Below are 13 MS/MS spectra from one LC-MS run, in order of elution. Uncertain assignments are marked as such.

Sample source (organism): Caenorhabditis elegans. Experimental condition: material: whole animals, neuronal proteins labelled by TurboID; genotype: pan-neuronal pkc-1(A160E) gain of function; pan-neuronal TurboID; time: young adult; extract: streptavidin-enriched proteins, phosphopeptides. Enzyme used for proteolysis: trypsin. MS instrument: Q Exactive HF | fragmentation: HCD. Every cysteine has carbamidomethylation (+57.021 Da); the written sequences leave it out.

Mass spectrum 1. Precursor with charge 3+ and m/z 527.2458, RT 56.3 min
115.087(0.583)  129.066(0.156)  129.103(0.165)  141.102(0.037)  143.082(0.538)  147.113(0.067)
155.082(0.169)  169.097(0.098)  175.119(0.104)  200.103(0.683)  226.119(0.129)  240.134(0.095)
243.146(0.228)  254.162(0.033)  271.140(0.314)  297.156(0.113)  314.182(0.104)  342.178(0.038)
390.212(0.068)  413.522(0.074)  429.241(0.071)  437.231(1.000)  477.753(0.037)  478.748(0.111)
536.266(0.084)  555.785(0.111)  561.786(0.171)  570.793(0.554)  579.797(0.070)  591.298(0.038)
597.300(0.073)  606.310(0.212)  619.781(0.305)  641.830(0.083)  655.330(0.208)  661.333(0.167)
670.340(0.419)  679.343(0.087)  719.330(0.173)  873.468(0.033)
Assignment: AAGAAPST[+79.9663]PRTEGASR, probability 90% or AAGAAPS[+79.9663]TPRTEGASR, probability 5%
Positional isomers that this scan does not fully resolve.
Order taken from the database: P6-T8, P9-E12, G13-S15
Annotated peaks under the best match: a2 = 115.09, internal AG = 129.07, internal AP-CO = 141.10, b2 = 143.08, internal AP = 169.10, y1 = 175.12, b3 = 200.10, internal AAP = 240.13, a4 = 243.15, internal PR = 254.16, b4 = 271.14, internal GAAP = 297.16, a5 = 314.18, b5 = 342.18, y4 = 390.21, y8++ = 437.23, y9-H3PO4++ = 478.75, y11-H3PO4++ = 570.79, y12-H3PO4++ = 606.31, y11++ = 619.78, y13-H3PO4++ = 641.83, y14-H3PO4++ = 670.34, y14++ = 719.33

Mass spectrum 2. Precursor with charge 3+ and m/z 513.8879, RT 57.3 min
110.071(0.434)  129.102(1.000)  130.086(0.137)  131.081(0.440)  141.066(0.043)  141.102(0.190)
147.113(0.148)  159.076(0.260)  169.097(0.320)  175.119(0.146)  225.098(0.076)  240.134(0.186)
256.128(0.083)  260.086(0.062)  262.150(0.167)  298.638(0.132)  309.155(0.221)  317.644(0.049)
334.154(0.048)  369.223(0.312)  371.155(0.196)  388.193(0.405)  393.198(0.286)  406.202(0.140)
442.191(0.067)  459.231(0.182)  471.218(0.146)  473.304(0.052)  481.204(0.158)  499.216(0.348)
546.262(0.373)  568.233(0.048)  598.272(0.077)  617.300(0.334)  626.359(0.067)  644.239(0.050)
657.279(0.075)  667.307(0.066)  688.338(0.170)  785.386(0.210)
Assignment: SAPASDGAPAASAGS[+79.9663]SR, probability 85% or SAPASDGAPAAS[+79.9663]AGSSR, probability 10% or SAPASDGAPAASAGSS[+79.9663]R, probability 5%
Positional isomers that this scan does not fully resolve.
Order taken from the database: S1-A2, A4-A8, P9-A11, S12-S15
Annotated peaks under the best match: a2 = 131.08, b2-H2O = 141.07, internal AP-CO = 141.10, b2 = 159.08, internal AP = 169.10, y1 = 175.12, internal APA = 240.13, b3 = 256.13, internal SDG = 260.09, y2 = 262.15, b4-H2O = 309.16, internal PASD = 371.16, y4-H3PO4 = 388.19, y9-H3PO4++ = 393.20, y9++ = 442.19, y5-H3PO4 = 459.23, internal PASDGA = 499.22, y6-H3PO4 = 546.26, b7-H2O = 568.23, y7-H3PO4 = 617.30, y6 = 644.24, b8 = 657.28, y8-H3PO4 = 688.34, y9-H3PO4 = 785.39

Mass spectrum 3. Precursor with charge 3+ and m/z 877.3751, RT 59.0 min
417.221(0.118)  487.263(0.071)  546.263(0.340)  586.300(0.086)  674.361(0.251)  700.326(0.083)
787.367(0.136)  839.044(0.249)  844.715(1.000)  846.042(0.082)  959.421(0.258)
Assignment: RSDVGANSGDGTSGGGS[+79.9663]DDAIKENQR, probability 35% or RSDVGANSGDGTS[+79.9663]GGGSDDAIKENQR, probability 35% or RSDVGANSGDGT[+79.9663]SGGGSDDAIKENQR, probability 20%
Positional isomers that this scan does not fully resolve.
Annotated peaks under the best match: y3 = 417.22, y8++ = 487.26, y4 = 546.26, b6 = 586.30, y5 = 674.36, b7 = 700.33, b8 = 787.37, precursor-H3PO4+++ = 844.72, b10 = 959.42

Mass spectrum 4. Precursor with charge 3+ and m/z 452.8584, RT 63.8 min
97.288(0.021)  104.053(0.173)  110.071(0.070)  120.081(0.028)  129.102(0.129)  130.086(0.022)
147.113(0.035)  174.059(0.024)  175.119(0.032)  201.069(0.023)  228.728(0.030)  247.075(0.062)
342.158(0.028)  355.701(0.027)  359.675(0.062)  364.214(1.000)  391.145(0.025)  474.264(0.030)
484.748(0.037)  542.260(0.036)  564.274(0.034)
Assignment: MDT[+79.9663]SDPRGIER, probability 55% or MDTS[+79.9663]DPRGIER, probability 45%
Positional isomers that this scan does not fully resolve.
Annotated peaks under the best match: imm. M = 104.05, y1 = 175.12, b2 = 247.08, y6-NH3++ = 355.70, y6++ = 364.21, y4 = 474.26, y10-H3PO4++ = 564.27

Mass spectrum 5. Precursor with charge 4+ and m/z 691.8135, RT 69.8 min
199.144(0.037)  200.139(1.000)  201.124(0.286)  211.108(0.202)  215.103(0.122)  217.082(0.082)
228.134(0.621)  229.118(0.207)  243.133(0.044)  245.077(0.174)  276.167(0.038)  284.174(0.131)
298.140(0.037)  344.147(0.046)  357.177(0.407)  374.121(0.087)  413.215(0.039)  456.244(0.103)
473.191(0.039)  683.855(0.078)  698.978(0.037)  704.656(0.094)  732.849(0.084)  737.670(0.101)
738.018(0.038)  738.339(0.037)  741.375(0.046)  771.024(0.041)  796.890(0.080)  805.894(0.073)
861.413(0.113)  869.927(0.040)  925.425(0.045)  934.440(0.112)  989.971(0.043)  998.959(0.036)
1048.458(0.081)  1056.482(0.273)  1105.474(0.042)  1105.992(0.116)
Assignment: NLEVVDEEQEDGKSENGS[+79.9663]AKIEHK, probability 55% or NLEVVDEEQEDGKS[+79.9663]ENGSAKIEHK, probability 40%
Positional isomers that this scan does not fully resolve.
Annotated peaks under the best match: internal VV = 199.14, a2 = 200.14, internal EV-CO = 201.12, b2-NH3 = 211.11, internal VD = 215.10, internal SE = 217.08, b2 = 228.13, internal EV = 229.12, internal LE = 243.13, internal DE = 245.08, y2 = 284.17, internal VDE = 344.15, b3 = 357.18, internal DEE = 374.12, y3 = 413.22, b4 = 456.24, internal VDEE = 473.19, y13-H3PO4++ = 683.86, y18+++ = 698.98, y13++ = 732.85, y14-H3PO4++ = 741.38, y15-H3PO4++ = 805.89, y16-H3PO4++ = 869.93, y17-H3PO4++ = 934.44, y18-H3PO4++ = 998.96, b9 = 1056.48, y19++ = 1105.47, y20-H3PO4++ = 1105.99

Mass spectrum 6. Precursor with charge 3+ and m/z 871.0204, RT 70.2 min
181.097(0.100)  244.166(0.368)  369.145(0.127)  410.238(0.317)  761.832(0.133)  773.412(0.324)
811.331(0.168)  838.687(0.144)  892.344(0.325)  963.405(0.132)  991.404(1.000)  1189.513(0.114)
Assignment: KMEDSEDGVPTYCSNDM[+15.9949]KPS[+79.9663]PK, probability 60%
Annotated peaks: y2 = 244.17, y4-H3PO4 = 410.24, y13-H3PO4++ = 761.83, b8 = 892.34, a9 = 963.41, b9 = 991.40, b11 = 1189.51

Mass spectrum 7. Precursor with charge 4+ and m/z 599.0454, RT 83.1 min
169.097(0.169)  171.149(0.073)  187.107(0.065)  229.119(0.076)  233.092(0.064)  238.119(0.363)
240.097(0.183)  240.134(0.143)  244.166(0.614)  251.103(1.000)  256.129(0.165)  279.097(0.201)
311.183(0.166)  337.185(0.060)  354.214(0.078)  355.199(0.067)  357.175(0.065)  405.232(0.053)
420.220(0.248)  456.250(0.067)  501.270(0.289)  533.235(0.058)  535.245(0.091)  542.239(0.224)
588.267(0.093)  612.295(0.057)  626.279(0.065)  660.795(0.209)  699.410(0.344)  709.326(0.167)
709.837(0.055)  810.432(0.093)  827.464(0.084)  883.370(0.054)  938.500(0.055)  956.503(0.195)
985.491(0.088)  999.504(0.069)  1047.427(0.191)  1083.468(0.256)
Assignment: KKSES[+79.9663]EATAAPASVEQVVEQPK, probability 50% or KKSESEAT[+79.9663]AAPASVEQVVEQPK, probability 35% or KKS[+79.9663]ESEATAAPASVEQVVEQPK, probability 5%
Positional isomers that this scan does not fully resolve.
Annotated peaks under the best match: internal AP = 169.10, internal SV = 187.11, internal VE = 229.12, internal PAS-H2O = 238.12, internal AAP = 240.13, y2 = 244.17, internal PAS = 256.13, y3-H2O = 354.21, y3-NH3 = 355.20, internal VEQ = 357.18, y7-H2O++ = 405.23, b4-NH3 = 456.25, y4 = 501.27, b10-H2O++ = 533.24, b10++ = 542.24, internal PASVEQ = 612.30, b12++ = 626.28, b13-H2O++ = 660.80, y6 = 699.41, y7-NH3 = 810.43, y7 = 827.46, y8-H2O = 938.50, y8 = 956.50, b10-H3PO4 = 985.49, b10 = 1083.47

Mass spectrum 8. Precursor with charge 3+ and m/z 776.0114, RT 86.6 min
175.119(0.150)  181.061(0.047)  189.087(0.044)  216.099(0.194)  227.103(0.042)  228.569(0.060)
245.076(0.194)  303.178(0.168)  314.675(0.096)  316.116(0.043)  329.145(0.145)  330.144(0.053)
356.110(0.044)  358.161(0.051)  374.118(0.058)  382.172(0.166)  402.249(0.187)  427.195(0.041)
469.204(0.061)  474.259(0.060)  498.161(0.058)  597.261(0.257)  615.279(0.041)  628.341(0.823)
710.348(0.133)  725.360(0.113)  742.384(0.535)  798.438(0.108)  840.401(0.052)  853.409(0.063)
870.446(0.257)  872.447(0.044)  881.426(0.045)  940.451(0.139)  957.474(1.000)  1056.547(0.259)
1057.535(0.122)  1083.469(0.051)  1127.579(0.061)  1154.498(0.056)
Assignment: STS[+79.9663]AASGAIEDEAVSQNPEVQR, probability 85% or STSAAS[+79.9663]GAIEDEAVSQNPEVQR, probability 5%
Positional isomers that this scan does not fully resolve.
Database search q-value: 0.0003 | Order taken from the database: S1-T2, S3-A5, S6-E12, P18-E19
Annotated peaks under the best match: y1 = 175.12, b2 = 189.09, internal SQ = 216.10, internal PE = 227.10, internal ED = 245.08, y2 = 303.18, y5++ = 314.68, internal DEA = 316.12, b4-H3PO4 = 329.15, internal SQN = 330.14, internal EDE-H2O = 356.11, internal IED = 358.16, internal EDE = 374.12, y3 = 402.25, internal SQNP = 427.20, internal QNPE = 469.20, b5 = 498.16, b8-H3PO4 = 615.28, y5 = 628.34, y6-NH3 = 725.36, y6 = 742.38, y7-NH3 = 853.41, y7 = 870.45, y8-NH3 = 940.45, y8 = 957.47, y9 = 1056.55, y10 = 1127.58

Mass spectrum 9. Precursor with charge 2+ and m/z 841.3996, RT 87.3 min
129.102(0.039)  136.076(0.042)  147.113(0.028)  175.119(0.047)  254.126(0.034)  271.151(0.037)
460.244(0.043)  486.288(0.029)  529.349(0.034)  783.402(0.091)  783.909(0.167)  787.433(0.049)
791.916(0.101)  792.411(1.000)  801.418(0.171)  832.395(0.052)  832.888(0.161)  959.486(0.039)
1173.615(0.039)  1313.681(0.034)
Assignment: NRS[+79.9663]ATLGDEEIQLR, probability 85%
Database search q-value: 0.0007 | Order taken from the database: N1-R2, S3-A4, T5-L6, G7-D8, I11-L13
Annotated peaks: y1 = 175.12, b2-NH3 = 254.13, b2 = 271.15, y4 = 529.35, y6 = 787.43, precursor-H3PO4++ = 792.41, precursor-H2O++ = 832.40, precursor-NH3++ = 832.89, y8 = 959.49, y10 = 1173.62, y12-H3PO4 = 1313.68

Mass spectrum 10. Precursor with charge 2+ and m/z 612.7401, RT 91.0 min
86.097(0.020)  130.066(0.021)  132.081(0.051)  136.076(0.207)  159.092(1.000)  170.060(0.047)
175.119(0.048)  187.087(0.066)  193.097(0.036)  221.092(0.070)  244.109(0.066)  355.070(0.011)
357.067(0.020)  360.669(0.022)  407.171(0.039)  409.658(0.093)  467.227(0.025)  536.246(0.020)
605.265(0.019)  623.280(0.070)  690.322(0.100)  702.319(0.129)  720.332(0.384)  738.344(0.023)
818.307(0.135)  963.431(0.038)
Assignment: YGWPSS[+79.9663]YER, probability 70% or YGWPS[+79.9663]SYER, probability 25%
Positional isomers that this scan does not fully resolve.
Annotated peaks under the best match: imm. Y = 136.08, imm. W = 159.09, y1 = 175.12, a2 = 193.10, b2 = 221.09, internal GW = 244.11, y6-H3PO4++ = 360.67, b3 = 407.17, y6++ = 409.66, y3 = 467.23, y4-H3PO4 = 536.25, y5-H3PO4 = 623.28, y6-H3PO4 = 720.33, y6 = 818.31, y8-H3PO4 = 963.43

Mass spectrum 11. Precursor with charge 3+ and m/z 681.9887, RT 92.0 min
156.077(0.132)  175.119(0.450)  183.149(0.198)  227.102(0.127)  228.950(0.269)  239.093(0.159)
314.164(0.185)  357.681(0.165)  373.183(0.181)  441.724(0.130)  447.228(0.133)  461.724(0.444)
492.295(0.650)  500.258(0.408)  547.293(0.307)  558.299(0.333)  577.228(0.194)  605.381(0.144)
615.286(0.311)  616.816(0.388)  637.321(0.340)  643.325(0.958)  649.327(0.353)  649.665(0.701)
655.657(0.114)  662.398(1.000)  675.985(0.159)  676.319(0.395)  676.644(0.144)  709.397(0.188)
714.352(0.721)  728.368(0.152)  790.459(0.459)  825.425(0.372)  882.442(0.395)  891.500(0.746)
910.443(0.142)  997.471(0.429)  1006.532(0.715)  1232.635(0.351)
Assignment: RTDGKS[+79.9663]SPEDTQGLGFLR, probability 65% or RTDGKSS[+79.9663]PEDTQGLGFLR, probability 35%
Positional isomers that this scan does not fully resolve.
Annotated peaks under the best match: y1 = 175.12, internal PE = 227.10, b6-H3PO4++ = 314.16, b7-H3PO4++ = 357.68, b3 = 373.18, y4 = 492.30, b5 = 558.30, b10++ = 577.23, y5 = 605.38, y11++ = 616.82, precursor-H3PO4+++ = 649.33, precursor-H3PO4+++ M+1 = 649.67, y6 = 662.40, precursor-H2O+++ = 675.99, precursor-NH3+++ = 676.32, b7-H3PO4 = 714.35, y7 = 790.46, y8 = 891.50, y9 = 1006.53, y11 = 1232.64

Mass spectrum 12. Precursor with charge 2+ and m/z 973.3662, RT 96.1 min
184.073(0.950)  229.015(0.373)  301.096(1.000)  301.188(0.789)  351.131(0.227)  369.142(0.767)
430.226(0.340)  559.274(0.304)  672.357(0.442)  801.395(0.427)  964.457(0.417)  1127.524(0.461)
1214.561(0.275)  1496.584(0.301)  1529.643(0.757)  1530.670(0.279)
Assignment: ASCMS[+79.9663]DSYYEIEEGPK, probability 98%
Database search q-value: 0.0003 | Order taken from the database: A1-M4, S5-D6, G14-K16
Annotated peaks: b3-H2O = 301.10, y3 = 301.19, y4 = 430.23, y5 = 559.27, y6 = 672.36, y7 = 801.40, y8 = 964.46, y9 = 1127.52, y10 = 1214.56, y12 = 1496.58, y13-H3PO4 = 1529.64

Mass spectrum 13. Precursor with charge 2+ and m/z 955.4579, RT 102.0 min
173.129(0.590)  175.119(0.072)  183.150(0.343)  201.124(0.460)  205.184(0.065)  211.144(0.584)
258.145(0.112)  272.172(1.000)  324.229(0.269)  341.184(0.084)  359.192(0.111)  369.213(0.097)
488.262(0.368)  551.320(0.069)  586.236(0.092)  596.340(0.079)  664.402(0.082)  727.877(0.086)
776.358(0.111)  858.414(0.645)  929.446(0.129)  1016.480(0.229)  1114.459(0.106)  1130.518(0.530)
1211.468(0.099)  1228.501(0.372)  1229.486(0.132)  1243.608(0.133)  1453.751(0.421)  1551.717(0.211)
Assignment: TVGTPLINSAPTGDFS[+79.9663]PR, probability 99%
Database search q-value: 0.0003 | Order taken from the database: T1-V2, P5-I7, S9-D14, F15-S16
Annotated peaks: a2 = 173.13, y1 = 175.12, internal PL-CO = 183.15, b2 = 201.12, internal PL = 211.14, b3 = 258.15, y2 = 272.17, internal PLI = 324.23, b4-H2O = 341.18, b4 = 359.19, internal GTPL = 369.21, y4-H3PO4 = 488.26, b6-H2O = 551.32, y4 = 586.24, internal PLINSA = 596.34, b7-H2O = 664.40, y14++ = 776.36, y8-H3PO4 = 858.41, y9-H3PO4 = 929.45, y10-H3PO4 = 1016.48, y10 = 1114.46, y11-H3PO4 = 1130.52, y11-NH3 = 1211.47, y11 = 1228.50, y12-H3PO4 = 1243.61, y14 = 1551.72